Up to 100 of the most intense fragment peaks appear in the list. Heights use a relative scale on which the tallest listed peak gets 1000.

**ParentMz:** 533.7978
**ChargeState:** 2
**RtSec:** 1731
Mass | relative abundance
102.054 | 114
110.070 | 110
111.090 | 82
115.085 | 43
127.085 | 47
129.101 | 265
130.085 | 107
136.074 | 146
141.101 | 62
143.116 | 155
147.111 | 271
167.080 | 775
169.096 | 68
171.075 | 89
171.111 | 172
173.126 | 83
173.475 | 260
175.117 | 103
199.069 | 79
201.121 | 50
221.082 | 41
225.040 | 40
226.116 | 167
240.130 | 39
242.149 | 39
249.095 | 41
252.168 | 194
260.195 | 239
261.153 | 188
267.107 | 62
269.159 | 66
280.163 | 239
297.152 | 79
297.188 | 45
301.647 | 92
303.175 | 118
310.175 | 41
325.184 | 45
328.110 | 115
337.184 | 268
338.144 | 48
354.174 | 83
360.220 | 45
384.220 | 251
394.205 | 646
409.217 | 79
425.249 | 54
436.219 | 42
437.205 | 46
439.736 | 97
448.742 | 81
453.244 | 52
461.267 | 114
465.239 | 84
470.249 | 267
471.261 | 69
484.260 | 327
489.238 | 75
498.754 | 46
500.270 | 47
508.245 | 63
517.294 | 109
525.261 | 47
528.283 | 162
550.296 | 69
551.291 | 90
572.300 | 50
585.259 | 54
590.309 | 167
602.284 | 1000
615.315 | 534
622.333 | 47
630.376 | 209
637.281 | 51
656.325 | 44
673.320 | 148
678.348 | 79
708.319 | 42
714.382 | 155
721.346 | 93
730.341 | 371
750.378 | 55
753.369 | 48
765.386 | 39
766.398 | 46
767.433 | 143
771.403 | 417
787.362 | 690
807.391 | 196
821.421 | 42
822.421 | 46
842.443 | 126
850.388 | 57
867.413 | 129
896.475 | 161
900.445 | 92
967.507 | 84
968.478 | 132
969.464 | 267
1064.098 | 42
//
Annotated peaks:
ion	m/z
y1 +K	147.111
y2 +L	260.195
y4 +QE	517.294
y5 +I	630.376
y6 +H	767.433
y6++	384.220
y7 +E	896.475
y7++	448.742
y8 +A	967.507
y8++	484.260
b2 +VA	171.111
b5 +EHI	550.296
b6 +Q	678.348
b7 +E	807.391
y1-H2O	129.101
y1-NH3	130.085
y4-NH3	500.270
y7-H2O++	439.736
a2	143.116
int(AEH)	338.144
int(EHIQ)	508.245
imm E	102.054
imm H	110.070
Interpretation: VAEHIQELK
Probability: 0.99
Modified residues: none; Mass error: -0.8 ppm; Backbone bonds with an ion: 8 of 8; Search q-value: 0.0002; Neutral mass: 1065.581 Da
Likely also present: ESEMETVGGK (2+), giving y3 261.153, y4 360.220, y5 461.267, y6 590.309, y7 721.346, y8 850.388

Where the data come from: The sample was prepared from Labeo rohita. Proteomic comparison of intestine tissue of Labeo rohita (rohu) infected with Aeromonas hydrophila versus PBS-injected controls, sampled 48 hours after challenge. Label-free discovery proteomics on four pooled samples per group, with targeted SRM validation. Sample details: material: intestine tissue; treatment: vehicle (PBS injection); time: 48 hours post infection. The digestion used trypsin. How were the spectra acquired? On Orbitrap Fusion, using HCD.